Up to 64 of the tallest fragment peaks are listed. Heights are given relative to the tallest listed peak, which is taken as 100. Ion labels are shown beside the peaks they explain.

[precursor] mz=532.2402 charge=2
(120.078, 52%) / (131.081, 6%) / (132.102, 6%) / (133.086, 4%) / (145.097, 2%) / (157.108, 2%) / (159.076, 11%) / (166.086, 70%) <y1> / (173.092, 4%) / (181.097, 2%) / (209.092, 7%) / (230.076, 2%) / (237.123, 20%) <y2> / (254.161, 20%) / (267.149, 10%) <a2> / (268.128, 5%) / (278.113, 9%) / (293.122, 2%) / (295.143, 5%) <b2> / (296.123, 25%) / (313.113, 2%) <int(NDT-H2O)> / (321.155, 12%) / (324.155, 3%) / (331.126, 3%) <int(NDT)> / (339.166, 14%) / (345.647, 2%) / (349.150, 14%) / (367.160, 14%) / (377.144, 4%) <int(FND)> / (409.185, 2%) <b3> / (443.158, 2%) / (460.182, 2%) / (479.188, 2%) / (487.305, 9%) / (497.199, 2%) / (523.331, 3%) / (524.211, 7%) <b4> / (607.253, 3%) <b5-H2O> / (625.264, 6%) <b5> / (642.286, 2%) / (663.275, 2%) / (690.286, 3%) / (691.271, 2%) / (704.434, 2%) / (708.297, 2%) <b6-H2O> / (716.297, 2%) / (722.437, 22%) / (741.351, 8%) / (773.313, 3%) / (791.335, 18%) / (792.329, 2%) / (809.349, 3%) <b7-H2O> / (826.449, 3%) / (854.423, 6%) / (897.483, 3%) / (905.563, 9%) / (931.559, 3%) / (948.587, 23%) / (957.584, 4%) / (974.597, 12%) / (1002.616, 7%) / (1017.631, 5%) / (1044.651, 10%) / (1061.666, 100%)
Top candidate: FFNDTTTAF (0.99)
Mods: none | Elemental formula: C50H66N10O16 | From protein: Membralin (TMEM259, Q4ZIN3) | Taxon: Homo sapiens | Measured neutral mass: 1062.466 Da

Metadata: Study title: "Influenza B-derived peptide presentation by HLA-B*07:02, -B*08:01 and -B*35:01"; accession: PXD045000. Taxon: Homo sapiens. Recorded for this sample: strain: C1R.B*07:02; material: B-lymphoblastoid cells; genotype: transfected with HLA-B*07:02; treatment: uninfected; extract: HLA class I peptides immunopurified with W6/32 antibody; fraction: pool 1. The peptides were not produced by a protease digestion step. Instrument used: Q Exactive.